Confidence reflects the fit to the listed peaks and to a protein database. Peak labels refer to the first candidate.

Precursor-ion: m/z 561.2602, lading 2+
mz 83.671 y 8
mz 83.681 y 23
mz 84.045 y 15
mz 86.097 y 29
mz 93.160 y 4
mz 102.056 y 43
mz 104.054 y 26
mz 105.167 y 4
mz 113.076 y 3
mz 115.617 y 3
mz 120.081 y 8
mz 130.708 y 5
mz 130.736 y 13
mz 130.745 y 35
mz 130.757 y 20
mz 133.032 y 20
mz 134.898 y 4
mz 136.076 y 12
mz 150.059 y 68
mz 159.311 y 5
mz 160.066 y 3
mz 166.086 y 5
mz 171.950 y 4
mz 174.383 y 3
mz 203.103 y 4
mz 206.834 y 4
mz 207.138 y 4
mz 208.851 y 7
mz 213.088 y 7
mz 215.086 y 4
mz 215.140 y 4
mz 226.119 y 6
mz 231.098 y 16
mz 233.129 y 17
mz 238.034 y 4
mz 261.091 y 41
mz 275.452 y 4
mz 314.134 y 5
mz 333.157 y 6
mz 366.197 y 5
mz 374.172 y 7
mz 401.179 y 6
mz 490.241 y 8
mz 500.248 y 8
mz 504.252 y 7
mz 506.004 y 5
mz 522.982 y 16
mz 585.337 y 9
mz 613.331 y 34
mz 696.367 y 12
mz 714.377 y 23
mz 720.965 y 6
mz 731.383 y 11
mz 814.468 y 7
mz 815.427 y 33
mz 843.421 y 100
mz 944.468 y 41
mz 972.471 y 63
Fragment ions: 150.059 [y1], 401.179 [b3], 500.248 [b4], 613.331 [b5], 714.377 [b6], 843.421 [b7], 972.471 [b8], 261.091 [y2-H2O], 696.367 [b6-H2O], 585.337 [a5], 815.427 [a7], 944.468 [a8], 203.103 [TE-CO internal], 213.088 [TE-H2O internal], 215.140 [IT internal], 231.098 [TE internal], 84.045 [imm. E-H2O], 86.097 [imm. L/I], 102.056 [imm. E], 104.054 [imm. M]
Rank 1: DERVITEEM (prob. 99%)
Modified residues: none
Intensity explained: 65%
Bond coverage: 6 of 8
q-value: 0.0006
Measured neutral mass: 1120.506 Da
Residues the ladder does not order: D1-R3

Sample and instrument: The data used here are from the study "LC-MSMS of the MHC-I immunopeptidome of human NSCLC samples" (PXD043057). Sample from Homo sapiens. Experimental condition: material: lung tumor tissue; clinical group: non-small cell lung carcinoma; extract: MHC class I immunoprecipitation (W6/32), eluted peptides. The peptides were measured without protease digestion. Spectra from orbitrap.